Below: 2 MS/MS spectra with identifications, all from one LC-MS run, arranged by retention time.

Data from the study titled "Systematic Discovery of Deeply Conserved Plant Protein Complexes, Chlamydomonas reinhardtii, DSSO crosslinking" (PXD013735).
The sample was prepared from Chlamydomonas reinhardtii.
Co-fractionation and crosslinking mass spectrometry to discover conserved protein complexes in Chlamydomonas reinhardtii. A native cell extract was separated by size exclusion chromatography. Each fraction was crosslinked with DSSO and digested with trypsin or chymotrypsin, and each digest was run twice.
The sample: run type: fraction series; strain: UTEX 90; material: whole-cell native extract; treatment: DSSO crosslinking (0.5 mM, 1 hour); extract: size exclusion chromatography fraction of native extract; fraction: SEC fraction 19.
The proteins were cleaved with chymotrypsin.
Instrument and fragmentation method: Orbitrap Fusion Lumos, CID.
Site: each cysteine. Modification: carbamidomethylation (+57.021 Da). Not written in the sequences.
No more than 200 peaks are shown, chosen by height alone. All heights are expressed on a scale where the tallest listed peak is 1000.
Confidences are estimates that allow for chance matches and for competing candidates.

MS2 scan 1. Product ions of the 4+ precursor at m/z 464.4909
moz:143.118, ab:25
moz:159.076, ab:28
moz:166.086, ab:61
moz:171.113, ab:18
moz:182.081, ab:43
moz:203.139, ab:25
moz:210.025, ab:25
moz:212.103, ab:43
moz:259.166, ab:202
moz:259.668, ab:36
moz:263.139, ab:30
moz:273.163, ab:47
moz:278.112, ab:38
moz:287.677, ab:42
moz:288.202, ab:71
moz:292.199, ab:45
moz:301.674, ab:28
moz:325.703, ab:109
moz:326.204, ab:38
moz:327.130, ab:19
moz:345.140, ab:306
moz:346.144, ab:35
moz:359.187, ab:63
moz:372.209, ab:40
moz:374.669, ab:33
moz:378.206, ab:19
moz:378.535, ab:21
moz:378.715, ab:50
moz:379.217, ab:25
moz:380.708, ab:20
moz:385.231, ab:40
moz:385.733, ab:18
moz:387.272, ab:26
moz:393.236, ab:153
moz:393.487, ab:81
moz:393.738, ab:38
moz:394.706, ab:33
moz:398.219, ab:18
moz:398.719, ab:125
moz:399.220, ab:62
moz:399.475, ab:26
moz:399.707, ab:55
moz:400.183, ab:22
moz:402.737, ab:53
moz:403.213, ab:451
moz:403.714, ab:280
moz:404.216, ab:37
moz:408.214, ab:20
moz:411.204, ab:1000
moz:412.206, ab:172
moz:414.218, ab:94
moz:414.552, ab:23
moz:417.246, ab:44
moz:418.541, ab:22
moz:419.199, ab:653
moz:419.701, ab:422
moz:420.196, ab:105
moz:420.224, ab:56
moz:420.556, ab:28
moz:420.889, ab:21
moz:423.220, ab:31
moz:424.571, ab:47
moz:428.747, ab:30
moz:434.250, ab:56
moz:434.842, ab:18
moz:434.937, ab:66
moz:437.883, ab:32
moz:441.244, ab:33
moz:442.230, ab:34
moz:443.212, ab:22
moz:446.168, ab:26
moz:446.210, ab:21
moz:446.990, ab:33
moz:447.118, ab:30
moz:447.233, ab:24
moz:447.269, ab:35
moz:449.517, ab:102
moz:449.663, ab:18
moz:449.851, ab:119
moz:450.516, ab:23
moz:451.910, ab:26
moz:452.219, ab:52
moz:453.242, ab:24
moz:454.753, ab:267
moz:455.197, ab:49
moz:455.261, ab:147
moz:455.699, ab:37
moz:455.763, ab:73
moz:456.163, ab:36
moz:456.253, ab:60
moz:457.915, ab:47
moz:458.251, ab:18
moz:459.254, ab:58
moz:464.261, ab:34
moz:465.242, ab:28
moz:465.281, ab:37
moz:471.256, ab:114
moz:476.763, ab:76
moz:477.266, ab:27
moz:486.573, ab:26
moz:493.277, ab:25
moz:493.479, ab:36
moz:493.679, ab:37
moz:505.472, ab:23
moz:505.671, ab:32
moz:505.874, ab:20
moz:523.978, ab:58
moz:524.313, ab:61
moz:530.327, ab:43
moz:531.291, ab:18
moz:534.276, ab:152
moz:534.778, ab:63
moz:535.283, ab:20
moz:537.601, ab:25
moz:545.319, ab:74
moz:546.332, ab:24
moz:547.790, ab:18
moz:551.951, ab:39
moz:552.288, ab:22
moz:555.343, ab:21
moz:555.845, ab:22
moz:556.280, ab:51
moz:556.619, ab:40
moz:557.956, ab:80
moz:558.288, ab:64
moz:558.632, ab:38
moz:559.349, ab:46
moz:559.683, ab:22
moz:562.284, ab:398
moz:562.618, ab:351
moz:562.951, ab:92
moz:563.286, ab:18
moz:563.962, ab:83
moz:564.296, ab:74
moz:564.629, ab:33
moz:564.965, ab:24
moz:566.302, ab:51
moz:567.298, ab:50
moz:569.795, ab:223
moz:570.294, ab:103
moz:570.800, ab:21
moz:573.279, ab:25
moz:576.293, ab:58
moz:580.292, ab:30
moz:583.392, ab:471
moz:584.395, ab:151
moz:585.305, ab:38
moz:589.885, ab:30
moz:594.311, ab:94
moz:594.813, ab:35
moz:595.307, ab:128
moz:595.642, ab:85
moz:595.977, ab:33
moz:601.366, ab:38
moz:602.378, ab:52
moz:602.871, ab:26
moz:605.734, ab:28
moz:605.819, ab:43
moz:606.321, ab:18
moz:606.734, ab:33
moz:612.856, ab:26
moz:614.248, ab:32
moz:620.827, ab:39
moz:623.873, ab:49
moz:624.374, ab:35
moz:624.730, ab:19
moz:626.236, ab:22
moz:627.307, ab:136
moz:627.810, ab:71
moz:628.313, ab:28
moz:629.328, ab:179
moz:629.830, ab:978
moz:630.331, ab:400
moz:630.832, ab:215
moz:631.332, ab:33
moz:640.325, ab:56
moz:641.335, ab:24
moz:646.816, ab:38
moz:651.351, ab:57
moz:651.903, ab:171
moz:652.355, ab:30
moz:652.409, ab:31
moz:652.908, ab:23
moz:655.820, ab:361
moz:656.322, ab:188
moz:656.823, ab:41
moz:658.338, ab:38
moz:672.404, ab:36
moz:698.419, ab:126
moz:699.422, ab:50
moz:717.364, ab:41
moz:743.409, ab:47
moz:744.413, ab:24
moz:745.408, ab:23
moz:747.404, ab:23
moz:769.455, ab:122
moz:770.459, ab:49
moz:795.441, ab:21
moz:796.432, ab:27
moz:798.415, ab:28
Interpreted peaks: a2 at 143.118 | y1 at 166.086 | b2 at 171.113 | b5²⁺ at 273.163 | b6²⁺ at 301.674 | b7²⁺ at 359.187 | b8²⁺ at 394.706 | y12³⁺ at 418.541 | y8²⁺ at 441.244 | b9-H2O²⁺ at 443.212 | b9²⁺ at 452.219 | y9²⁺ at 476.763 | y9²⁺ 13C at 477.266 | y14³⁺ at 486.573 | y10²⁺ at 534.276 | y10²⁺ 13C at 534.778 | y10²⁺ 13C2 at 535.283 | b5 at 545.319 | y16³⁺ at 562.284 | y16³⁺ 13C at 562.618 | y16³⁺ 13C2 at 562.951 | y16³⁺ 13C3 at 563.286 | b17³⁺ at 563.962 | b17³⁺ 13C at 564.296 | b17³⁺ 13C2 at 564.629 | b17³⁺ 13C3 at 564.965 | y11²⁺ at 569.795 | y11²⁺ 13C at 570.294 | y11²⁺ 13C2 at 570.800 | y17³⁺ at 595.307 | y17³⁺ 13C at 595.642 | y17³⁺ 13C2 at 595.977 | y12²⁺ at 627.307 | y12²⁺ 13C at 627.810 | y12²⁺ 13C2 at 628.313 | y13-H2O²⁺ at 646.816 | y13²⁺ at 655.820 | y13²⁺ 13C at 656.322 | y13²⁺ 13C2 at 656.823 | b7 at 717.364
Interpretation: AVRAFGDADATRKATSAF
Confidence: 99%

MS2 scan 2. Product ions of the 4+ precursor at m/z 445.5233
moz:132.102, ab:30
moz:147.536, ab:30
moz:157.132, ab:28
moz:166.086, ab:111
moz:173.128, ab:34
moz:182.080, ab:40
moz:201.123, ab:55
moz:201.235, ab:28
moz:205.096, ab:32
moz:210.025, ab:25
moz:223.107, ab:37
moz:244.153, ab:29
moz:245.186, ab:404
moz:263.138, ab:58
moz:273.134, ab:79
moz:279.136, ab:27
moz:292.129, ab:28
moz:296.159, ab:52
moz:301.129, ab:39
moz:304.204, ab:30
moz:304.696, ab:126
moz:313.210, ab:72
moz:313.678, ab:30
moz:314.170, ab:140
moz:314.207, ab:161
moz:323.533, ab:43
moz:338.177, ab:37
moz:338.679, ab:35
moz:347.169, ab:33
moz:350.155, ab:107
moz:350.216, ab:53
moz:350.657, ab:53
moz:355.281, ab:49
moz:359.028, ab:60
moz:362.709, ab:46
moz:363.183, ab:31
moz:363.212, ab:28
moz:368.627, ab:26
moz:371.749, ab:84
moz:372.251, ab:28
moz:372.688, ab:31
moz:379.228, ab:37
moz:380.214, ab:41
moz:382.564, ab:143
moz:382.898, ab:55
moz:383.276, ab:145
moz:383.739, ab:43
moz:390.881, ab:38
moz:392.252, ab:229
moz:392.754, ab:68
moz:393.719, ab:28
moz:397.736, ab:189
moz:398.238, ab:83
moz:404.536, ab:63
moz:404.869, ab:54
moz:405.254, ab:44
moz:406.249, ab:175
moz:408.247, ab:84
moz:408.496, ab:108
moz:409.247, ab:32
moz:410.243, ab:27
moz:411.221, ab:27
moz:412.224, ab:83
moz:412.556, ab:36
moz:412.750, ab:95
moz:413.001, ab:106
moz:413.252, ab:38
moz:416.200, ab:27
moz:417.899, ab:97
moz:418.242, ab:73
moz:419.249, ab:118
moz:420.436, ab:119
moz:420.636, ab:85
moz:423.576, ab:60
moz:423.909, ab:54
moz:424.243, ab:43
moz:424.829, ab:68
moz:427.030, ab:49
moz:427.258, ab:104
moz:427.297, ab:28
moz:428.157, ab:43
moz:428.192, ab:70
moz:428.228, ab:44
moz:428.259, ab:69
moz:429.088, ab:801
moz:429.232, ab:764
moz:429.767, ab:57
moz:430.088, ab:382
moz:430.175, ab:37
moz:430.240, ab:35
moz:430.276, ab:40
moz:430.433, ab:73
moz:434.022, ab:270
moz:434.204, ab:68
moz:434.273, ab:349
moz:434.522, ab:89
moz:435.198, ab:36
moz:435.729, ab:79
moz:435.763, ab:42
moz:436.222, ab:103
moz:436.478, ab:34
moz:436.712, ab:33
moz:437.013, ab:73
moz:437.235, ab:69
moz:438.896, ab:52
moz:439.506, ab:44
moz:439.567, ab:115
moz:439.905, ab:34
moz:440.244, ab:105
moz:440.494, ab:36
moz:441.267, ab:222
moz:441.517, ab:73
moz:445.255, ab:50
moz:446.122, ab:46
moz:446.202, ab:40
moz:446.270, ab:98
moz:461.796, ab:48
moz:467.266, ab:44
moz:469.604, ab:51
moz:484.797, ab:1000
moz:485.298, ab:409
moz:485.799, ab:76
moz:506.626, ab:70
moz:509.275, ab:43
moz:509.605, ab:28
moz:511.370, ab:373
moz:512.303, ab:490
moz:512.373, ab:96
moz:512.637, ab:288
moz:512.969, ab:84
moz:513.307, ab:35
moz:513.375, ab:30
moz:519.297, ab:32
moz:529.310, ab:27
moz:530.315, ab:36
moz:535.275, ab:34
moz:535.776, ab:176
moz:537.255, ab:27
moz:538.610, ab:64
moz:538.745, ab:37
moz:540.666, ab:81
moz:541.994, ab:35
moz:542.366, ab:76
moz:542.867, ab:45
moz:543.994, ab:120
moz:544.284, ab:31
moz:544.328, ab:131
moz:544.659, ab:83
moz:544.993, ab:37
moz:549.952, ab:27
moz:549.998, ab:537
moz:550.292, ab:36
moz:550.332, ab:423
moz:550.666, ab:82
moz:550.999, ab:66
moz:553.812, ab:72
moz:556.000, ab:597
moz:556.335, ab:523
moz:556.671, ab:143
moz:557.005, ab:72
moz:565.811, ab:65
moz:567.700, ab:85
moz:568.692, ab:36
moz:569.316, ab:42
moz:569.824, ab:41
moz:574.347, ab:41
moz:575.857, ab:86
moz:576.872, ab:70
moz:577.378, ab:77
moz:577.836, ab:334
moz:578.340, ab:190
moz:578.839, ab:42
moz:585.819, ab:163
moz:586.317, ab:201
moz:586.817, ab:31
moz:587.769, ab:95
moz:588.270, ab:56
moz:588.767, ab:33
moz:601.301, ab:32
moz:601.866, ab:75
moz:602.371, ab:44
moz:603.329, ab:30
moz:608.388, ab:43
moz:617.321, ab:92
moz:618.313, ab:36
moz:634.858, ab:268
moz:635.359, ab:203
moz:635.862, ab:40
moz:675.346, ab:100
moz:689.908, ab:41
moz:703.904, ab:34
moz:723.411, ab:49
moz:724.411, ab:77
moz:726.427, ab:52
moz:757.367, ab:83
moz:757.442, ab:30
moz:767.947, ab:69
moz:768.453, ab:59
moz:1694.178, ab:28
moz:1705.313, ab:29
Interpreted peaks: y1 at 132.102 | y2 at 245.186 | b5-H2O²⁺ at 304.204 | b5-NH3²⁺ at 304.696 | b5²⁺ at 313.210 | y8³⁺ at 323.533 | a3 at 355.281 | y6²⁺ at 371.749 | y6²⁺ 13C at 372.251 | b3 at 383.276 | b6-NH3²⁺ at 397.736 | b6-NH3²⁺ 13C at 398.238 | b6²⁺ at 406.249 | y10³⁺ at 423.576 | y10³⁺ 13C at 423.909 | y10³⁺ 13C2 at 424.243 | parent-NH3⁴⁺ at 441.267 | parent-NH3⁴⁺ 13C at 441.517 | b11³⁺ at 469.604 | y8²⁺ at 484.797 | y8²⁺ 13C at 485.298 | y8²⁺ 13C2 at 485.799 | b4 at 511.370 | b12³⁺ at 512.303 | b4 13C at 512.373 | b12³⁺ 13C at 512.637 | b12³⁺ 13C2 at 512.969 | b12³⁺ 13C3 at 513.307 | b8²⁺ at 519.297 | b13³⁺ at 549.998 | b13³⁺ 13C at 550.332 | b13³⁺ 13C2 at 550.666 | b13³⁺ 13C3 at 550.999 | y9²⁺ at 577.836 | y9²⁺ 13C at 578.340 | y9²⁺ 13C2 at 578.839 | b5-NH3 at 608.388 | y10²⁺ at 634.858 | y10²⁺ 13C at 635.359 | y10²⁺ 13C2 at 635.862 | b11²⁺ at 703.904 | int(PERNVK) at 724.411 | b12²⁺ at 767.947 | b12²⁺ 13C at 768.453
Interpretation: RILKNWPERNVKLL
Confidence: 99%